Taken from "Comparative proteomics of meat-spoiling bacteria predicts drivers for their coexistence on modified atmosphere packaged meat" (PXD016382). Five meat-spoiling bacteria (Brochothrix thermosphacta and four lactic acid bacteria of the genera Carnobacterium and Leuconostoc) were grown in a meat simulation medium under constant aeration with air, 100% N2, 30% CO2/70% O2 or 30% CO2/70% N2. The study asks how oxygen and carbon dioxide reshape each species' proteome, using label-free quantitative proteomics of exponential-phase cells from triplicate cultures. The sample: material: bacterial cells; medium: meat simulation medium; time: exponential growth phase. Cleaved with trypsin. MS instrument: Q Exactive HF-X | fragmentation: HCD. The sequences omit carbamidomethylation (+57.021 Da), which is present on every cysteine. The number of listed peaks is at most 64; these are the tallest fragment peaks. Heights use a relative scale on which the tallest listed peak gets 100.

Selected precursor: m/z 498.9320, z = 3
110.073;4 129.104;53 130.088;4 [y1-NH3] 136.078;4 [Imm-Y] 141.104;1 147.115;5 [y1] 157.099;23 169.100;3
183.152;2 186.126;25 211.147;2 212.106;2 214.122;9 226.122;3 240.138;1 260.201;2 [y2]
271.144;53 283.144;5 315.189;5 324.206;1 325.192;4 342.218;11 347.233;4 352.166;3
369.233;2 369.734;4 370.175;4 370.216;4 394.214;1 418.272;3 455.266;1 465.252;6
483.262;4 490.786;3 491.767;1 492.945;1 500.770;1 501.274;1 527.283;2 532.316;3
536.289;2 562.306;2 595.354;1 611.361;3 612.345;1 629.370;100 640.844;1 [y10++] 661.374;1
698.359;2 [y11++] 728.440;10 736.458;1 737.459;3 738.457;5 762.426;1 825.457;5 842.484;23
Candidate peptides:
#1 VDYKDGDKWQLK 90%
Modified residues: none; Molecular formula: C68H103N17O21; Mass error: +15.2 ppm; Matched intensity: 4%; Backbone bonds with an ion: 4 of 11; Stretches of unproven order: Y3-Q10